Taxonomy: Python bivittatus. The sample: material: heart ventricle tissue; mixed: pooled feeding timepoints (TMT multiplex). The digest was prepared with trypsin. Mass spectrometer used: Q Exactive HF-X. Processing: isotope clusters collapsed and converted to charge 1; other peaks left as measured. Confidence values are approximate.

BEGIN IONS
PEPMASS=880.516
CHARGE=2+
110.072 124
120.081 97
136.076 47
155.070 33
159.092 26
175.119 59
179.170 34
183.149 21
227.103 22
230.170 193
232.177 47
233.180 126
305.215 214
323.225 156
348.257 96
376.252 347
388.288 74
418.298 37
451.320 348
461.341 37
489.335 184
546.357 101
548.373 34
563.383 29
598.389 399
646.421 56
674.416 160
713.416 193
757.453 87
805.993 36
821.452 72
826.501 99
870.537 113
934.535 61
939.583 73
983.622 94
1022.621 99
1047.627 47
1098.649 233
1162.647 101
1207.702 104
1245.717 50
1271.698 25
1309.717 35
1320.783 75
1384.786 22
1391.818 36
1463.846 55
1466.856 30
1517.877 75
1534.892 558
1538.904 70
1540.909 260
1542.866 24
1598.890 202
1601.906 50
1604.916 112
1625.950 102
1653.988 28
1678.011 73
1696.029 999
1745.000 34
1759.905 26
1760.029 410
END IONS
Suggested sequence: [TMTpro]-ALGQM[Oxidation]LLDFK[TMTpro] - firm, 99%
Formula: C68[13C]14H136N14[15N]4O21S
Calculated mass: 1759.0199 Da
Explained intensity: 51%
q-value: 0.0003
Source protein: Uncharacterized protein LOC103061691 (LOC103061691, A0A9F2WDM0)
Location: 625-634
Protein's organism: Python bivittatus
Residues the ladder does not order: none
Ion assignments: {"y1": 451.32, "y2": 598.39, "y3": 713.42, "y4": 826.50, "y5": 939.58, "y8": 1271.70, "y9": 1384.79, "b1": 376.25, "b2": 489.34, "b3": 546.36, "b4": 674.42, "b5": 821.45, "b6": 934.54, "b7": 1047.63, "b8": 1162.65, "b9": 1309.72, "y6-CH4SO": 1022.62, "y8-CH4SO": 1207.70, "y9-CH4SO": 1320.78, "b5-CH4SO": 757.45, "b6-CH4SO": 870.54, "b7-CH4SO": 983.62, "b8-CH4SO": 1098.65, "b9-CH4SO": 1245.72, "a1": 348.26, "a2": 461.34, "a4": 646.42, "precursor": 1760.03, "imm F": 120.08, "tag ion": 305.22}